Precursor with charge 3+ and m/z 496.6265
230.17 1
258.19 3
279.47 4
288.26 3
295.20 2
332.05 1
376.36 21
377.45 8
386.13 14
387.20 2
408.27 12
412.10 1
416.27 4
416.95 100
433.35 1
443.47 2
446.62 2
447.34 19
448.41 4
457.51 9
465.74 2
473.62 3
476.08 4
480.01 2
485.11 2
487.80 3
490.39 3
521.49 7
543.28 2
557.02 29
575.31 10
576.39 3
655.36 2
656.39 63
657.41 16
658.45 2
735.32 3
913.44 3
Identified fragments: 288.26 y3^2; 376.36 y1; 377.45 y1 M+1; 416.95 y5^2; 447.34 y2; 448.41 y2 M+1; 457.51 b6^2; 543.28 b3; 557.02 b8^2; 575.31 y3; 576.39 y3 M+1; 656.39 b4; 657.41 b4 M+1; 735.32 y4; 913.44 b6
Proposed peptide: (tmt)-VVDIPC(cam)QAK(tmt) (very high, 99%)
Modified residues: a TMT 6/10/11-plex tag on the N-terminus, carbamidomethylation on C6 and a TMT 6/10/11-plex tag on K9; Chemical formula: C60[13C]8H116N14[15N]2O18S; Precursor mass error: -0.4 ppm; Intensity explained: 78%; Bonds covered: 6 of 8; Protein: Protein sidekick-2 (SDK2, Q58EX2); Position in protein: 325-333; Measured neutral mass: 1486.858 Da

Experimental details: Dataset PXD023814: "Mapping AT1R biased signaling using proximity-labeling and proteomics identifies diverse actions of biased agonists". Organism: Homo sapiens. Recorded for this sample: material: cells (streptavidin-enriched proximity-labeled proteins); genotype: doxycycline-inducible AT1R-APEX overexpression; extract: biotin-streptavidin enrichment; method: TMT multiplexed labeling, Orbitrap. Protease for the digest: trypsin. Fragmentation mode: CID. Expect fragment mass errors of up to 0.5 m/z.